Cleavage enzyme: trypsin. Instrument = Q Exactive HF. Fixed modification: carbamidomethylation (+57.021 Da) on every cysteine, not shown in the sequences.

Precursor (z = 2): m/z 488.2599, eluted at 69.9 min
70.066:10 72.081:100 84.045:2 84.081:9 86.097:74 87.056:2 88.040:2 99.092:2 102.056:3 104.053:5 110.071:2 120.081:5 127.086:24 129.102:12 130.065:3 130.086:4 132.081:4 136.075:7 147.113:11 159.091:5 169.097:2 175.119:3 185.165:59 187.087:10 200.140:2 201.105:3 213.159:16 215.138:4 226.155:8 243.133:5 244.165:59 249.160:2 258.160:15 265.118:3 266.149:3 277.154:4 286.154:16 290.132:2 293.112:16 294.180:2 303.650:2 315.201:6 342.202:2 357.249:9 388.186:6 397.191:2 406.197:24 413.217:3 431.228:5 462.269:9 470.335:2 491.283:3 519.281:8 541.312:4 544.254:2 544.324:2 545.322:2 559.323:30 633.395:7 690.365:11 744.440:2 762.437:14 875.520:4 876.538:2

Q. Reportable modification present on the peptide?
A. No.

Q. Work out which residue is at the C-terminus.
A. Lysine (K).

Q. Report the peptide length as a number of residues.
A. The peptide is 8 residues long.

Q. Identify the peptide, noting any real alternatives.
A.
1) VWMPPAFK (prob. 99%)

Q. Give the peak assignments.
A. 70.066 imm(P) | 72.081 imm(V) | 84.081 imm(K-NH3) | 104.053 imm(M) | 120.081 imm(F) | 129.102 y1-H2O | 130.086 y1-NH3 | 147.113 y1 | 159.091 imm(W) | 258.160 a2 | 266.149 int. PPA | 277.154 y2-NH3 | 286.154 b2 | 294.180 y2 | 397.191 int. MPPA | 413.217 int. PPAF | 462.269 y4 | 559.323 y5 | 690.365 y6
Looks chimeric with: VLEYLLPK (2+, m/z 487.80): 213.159 b2 | 244.165 y2 | 342.202 b3 | 357.249 y3 | 470.335 y4 | 633.395 y5 | 762.437 y6 | 875.520 y7